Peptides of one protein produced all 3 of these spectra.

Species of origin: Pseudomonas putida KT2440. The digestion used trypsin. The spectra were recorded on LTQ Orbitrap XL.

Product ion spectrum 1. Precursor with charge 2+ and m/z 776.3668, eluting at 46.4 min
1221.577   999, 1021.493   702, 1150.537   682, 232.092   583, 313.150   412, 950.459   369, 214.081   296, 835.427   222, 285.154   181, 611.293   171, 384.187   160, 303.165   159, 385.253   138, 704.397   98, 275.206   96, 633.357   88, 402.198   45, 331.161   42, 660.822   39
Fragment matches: 275.206: y(2) +KK, 633.357: y(5) +TQE, 704.397: y(6) +A, 835.427: y(7) +M, 950.459: y(8) +D, 1021.493: y(9) +A, 1150.537: y(10) +E, 1221.577: y(11) +A, 611.293: y(11)^2, 660.822: y(12)^2 +V, 232.092: b(3) +SGS, 331.161: b(4) +V, 402.198: b(5) +A, 214.081: b(3)-H2O, 313.150: b(4)-H2O, 384.187: b(5)-H2O, 303.165: a(4)
Candidate: SGSVAEADMATQEKK
ID confidence: very strong, 99%

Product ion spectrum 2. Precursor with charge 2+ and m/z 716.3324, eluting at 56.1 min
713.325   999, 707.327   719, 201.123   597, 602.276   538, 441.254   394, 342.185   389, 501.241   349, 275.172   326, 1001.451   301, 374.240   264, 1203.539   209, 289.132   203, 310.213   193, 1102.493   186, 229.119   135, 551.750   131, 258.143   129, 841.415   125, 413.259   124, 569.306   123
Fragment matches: 501.241: y(3) +YYR, 713.325: y(5) +PD, 841.415: y(6) +K, 1001.451: y(7) +C[Carbamidomethyl], 1102.493: y(8) +T, 551.750: y(8)^2, 1203.539: y(9) +T, 602.276: y(9)^2, 229.119: b(2) +EV, 201.123: a(2), 707.327: prec-H2O^2, 289.132: C[Carbamidomethyl]K internal
Candidate: EVTTC[Carbamidomethyl]KPDYYR
ID confidence: very strong, 99%

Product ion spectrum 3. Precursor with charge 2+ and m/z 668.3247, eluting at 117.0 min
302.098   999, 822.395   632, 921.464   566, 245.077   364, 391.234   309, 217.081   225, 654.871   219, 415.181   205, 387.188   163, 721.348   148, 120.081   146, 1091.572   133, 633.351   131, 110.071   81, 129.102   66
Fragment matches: 391.234: y(3) +PFK, 721.348: y(6) +SNE, 822.395: y(7) +T, 921.464: y(8) +V, 1091.572: y(10) +GL, 245.077: b(2) +DE, 302.098: b(3) +G, 415.181: b(4) +L, 129.102: y(1)-H2O, 217.081: a(2), 387.188: a(4), 120.081: imm(F)
Candidate: DEGLVTSNEPFK
ID confidence: very strong, 99%

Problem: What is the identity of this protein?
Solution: Leucine--tRNA ligase (leuS, Q88DN1).

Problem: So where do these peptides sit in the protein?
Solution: EVTTCKPDYYR (124-134), SGSVAEADMATQEKK (291-305), DEGLVTSNEPFK (557-568).

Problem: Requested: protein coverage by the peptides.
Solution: The covered part amounts to 38 of 868 residues (4%).